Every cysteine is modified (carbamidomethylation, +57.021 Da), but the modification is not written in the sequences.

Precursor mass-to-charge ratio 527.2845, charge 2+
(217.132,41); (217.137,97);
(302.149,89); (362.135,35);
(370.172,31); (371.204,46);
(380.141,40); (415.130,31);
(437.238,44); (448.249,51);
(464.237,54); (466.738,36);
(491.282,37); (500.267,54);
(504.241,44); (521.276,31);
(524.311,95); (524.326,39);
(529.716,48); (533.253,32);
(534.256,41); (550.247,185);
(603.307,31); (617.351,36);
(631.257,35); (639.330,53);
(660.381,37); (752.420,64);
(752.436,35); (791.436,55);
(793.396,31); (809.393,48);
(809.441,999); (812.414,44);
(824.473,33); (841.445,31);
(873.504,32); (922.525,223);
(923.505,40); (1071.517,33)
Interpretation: MIGLDTYIK (99%)
Modifications: none
Calculated monoisotopic mass: 1052.5576 Da
From protein: Chaperone protein HtpG (NEF87_004719, A0ABY6I159)
Position in protein: 457-465
Taxon: Candidatus Lokiarchaeum
Precursor neutral mass: 1052.554 Da
Matched peaks:
524.31,y4
639.33,y5
752.42,y6
809.44,y7
922.53,y8
302.15,b3
791.44,y7-H2O
217.14,a2

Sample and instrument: The sample was obtained from Candidatus Lokiarchaeum ossiferum. Sample details: material: formaldehyde-crosslinked cell lysate; treatment: IgG beads (control); extract: immunoprecipitation, on-bead digest. Protease for the digest: trypsin. Analysis was carried out on timsTOF HT.